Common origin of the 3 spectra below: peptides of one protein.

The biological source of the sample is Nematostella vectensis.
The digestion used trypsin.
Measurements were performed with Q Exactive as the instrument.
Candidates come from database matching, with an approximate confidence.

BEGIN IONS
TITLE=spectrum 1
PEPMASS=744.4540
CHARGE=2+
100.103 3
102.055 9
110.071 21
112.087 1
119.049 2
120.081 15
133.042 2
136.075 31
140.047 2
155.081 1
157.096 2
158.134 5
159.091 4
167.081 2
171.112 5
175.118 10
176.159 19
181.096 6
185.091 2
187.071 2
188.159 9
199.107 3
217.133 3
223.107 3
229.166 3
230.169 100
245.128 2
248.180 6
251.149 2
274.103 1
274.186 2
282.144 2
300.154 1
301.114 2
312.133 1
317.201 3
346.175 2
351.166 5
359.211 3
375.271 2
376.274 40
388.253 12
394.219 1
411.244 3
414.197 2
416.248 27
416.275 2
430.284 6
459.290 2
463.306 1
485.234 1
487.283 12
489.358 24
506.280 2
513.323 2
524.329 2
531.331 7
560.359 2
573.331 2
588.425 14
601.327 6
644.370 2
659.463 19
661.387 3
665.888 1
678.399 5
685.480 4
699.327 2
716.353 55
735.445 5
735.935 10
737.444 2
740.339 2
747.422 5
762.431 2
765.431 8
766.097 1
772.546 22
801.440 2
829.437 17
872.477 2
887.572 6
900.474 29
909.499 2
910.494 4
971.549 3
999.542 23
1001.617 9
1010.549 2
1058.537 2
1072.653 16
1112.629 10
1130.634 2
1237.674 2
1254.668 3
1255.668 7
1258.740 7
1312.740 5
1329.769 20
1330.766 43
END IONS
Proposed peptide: [TMT6plex]-WANDIAVLK[TMT6plex] (near certain)
Peak assignments: tag ion = 230.169; b(4) = 716.353; y(1) = 376.274; b(6) = 900.474; b(1) = 416.248; y(2) = 489.358; b(7) = 999.542; y(5) = 772.546; y(4) = 659.463; b(5) = 829.437; y(8) = 1072.653; y(3) = 588.425; b(2) = 487.283; a(1) = 388.253; p-NH3(2+) = 735.935; b(8) = 1112.629; y(7) = 1001.617; b(3) = 601.327; y(6) = 887.572; internal AV = 171.112; p-H2O(2+) = 735.445; Imm-W = 159.091; a(7) = 971.549; a(5) = 801.440; a(2) = 459.290; a(6) = 872.477; a(3) = 573.331; internal ANDI = 414.197; internal AND = 301.114; b(4)-NH3 = 699.327; internal DIA = 300.154

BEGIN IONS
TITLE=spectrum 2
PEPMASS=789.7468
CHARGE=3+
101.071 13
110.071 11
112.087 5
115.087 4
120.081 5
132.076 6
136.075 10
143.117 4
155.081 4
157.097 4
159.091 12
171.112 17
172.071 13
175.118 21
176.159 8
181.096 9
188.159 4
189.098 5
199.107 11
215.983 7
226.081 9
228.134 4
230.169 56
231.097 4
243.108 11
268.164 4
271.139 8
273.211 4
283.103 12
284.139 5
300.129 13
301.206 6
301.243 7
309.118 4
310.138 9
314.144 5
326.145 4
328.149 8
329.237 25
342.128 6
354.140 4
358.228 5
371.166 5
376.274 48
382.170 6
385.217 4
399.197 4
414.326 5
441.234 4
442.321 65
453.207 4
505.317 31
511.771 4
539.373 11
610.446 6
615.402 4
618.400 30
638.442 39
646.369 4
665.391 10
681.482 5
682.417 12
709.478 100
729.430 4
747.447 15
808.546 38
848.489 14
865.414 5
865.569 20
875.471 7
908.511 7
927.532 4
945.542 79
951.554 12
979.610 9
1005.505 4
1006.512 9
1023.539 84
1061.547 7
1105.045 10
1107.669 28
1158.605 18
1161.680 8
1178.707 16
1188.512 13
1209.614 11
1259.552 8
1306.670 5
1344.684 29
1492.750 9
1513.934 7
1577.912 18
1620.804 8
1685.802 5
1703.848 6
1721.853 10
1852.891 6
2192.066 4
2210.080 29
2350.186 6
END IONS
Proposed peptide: [TMT6plex]-AGPARPEDWPWQTMILNR (near certain)
Peak assignments: b(8) = 1023.539; tag ion = 230.169; y(10) = 1344.684; y(1) = 175.118; y(9) = 1158.605; Imm-Q = 101.071; b(5) = 682.417; Imm-W = 159.091; b(9) = 1209.614; b(5)-NH3 = 665.391; b(13) = 1721.853; b(8)-NH3 = 1006.512; b(11) = 1492.750; b(12) = 1620.804; b(7) = 908.511; y(7) = 875.471; y(8) = 1061.547; internal PED = 342.128; b(14) = 1852.891; b(13)-H2O = 1703.848; b(1) = 301.206; b(10) = 1306.670; y(13) = 1685.802; b(2) = 358.228; Imm-R-NH3 = 112.087; a(1) = 273.211; y(5) = 646.369; y(16)(2+) = 1005.505; y(3)-NH3 = 385.217

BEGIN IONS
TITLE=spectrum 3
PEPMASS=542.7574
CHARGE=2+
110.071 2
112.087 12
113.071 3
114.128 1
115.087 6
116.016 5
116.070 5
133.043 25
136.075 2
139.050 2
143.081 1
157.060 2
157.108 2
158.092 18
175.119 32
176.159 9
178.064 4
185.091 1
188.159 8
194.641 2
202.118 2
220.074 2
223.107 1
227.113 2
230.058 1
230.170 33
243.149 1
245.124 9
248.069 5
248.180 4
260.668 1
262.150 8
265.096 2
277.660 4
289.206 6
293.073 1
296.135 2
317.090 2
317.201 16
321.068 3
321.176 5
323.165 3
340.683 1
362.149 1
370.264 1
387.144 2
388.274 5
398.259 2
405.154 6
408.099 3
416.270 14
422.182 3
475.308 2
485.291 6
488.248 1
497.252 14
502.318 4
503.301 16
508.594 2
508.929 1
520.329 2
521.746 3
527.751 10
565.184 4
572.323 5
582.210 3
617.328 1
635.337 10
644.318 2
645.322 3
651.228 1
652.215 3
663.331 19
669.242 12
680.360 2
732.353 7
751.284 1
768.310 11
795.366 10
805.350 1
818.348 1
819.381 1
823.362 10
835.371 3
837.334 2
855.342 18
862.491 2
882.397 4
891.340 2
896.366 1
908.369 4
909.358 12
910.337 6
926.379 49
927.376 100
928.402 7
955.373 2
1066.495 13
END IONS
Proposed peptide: [TMT6plex]-SVSC[Carbamidomethyl]C[Carbamidomethyl]SR (near certain)
Peak assignments: tag ion = 230.170; y(1) = 175.119; Imm-C(cam) = 133.043; b(4) = 663.331; y(1)-NH3 = 158.092; b(3) = 503.301; b(1) = 317.201; b(2) = 416.270; Imm-R-NH3 = 112.087; y(5) = 669.242; y(6) = 768.310; b(5) = 823.362; a(5) = 795.366; a(4) = 635.337; y(2)-NH3 = 245.124; y(2) = 262.150; y(3)-NH3 = 405.154; b(3)-H2O = 485.291; a(1) = 289.206; a(2) = 388.274; y(4)-NH3 = 565.184; y(4) = 582.210; b(4)-H2O = 645.322; y(5)-NH3 = 652.215; internal SC[Carbamidomethyl]C[Carbamidomethyl] = 408.099; y(3) = 422.182; b(2)-H2O = 398.259; a(3) = 475.308; y(1)-H2O = 157.108; y(6)-NH3 = 751.284; b(5)-H2O = 805.350; y(5)-H2O = 651.228

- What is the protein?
  Deleted in malignant brain tumors 1 protein-like (NEMVEDRAFT_v1g199744, A7RNK2).